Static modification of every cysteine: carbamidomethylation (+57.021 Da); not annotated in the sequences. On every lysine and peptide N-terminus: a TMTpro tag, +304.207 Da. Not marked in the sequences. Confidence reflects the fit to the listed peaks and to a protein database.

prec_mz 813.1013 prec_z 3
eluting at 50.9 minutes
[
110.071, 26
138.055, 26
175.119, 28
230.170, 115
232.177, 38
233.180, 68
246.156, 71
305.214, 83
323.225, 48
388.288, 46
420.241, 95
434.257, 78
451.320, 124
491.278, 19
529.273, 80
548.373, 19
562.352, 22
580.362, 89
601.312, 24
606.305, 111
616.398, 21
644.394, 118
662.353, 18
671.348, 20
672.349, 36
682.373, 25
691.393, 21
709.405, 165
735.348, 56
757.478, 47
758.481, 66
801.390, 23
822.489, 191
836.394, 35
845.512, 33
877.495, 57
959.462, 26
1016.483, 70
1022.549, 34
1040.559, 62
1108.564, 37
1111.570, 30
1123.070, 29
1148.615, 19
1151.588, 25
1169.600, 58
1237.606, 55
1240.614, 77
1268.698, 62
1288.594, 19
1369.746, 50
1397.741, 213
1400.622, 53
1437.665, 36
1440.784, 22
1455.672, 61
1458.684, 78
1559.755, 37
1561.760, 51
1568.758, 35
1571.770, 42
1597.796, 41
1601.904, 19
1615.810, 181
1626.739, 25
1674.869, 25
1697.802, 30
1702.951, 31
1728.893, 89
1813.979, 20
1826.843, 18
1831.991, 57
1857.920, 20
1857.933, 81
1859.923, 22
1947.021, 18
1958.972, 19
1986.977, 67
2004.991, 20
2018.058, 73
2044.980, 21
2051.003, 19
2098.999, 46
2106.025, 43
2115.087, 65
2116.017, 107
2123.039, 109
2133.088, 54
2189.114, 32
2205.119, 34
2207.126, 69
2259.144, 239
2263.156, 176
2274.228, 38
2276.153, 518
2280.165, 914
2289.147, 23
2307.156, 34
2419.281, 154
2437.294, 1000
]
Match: DADETKEW(diox)IEEK 0.90
Calculated monoisotopic mass: 2436.2842 Da
Error: -0.9 ppm
Share of listed intensity explained: 40%
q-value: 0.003
Residues the ladder does not order: none
Explained peaks: tag ion at 305.21 | b1 at 420.24 | y1 at 451.32 | b2 at 491.28 | y2-H2O at 562.35 | y2 at 580.36 | b3 at 606.31 | y3-H2O at 691.39 | y3 at 709.41 | b4 at 735.35 | y4 at 822.49 | b5 at 836.39 | y5-H2O at 1022.55 | y5 at 1040.56 | y6-H2O at 1151.59 | y6 at 1169.60 | b6 at 1268.70 | a7 at 1369.75 | b7 at 1397.74 | b8-H2O at 1597.80 | y7 at 1601.90 | b8 at 1615.81 | y8 at 1702.95 | b9 at 1728.89 | y9-H2O at 1813.98 | y9 at 1831.99 | b10 at 1857.93 | y10 at 1947.02 | a11 at 1958.97 | b11 at 1986.98 | y11 at 2018.06 | precursor at 2437.29

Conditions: Species sampled: Rattus norvegicus. Sample conditions: material: hippocampus; time: aged (70 weeks old at start); tmt mix: ethanol gavage and water gavage rats; fraction: 12. Digested with trypsin. For these measurements the instrument was Q Exactive HF.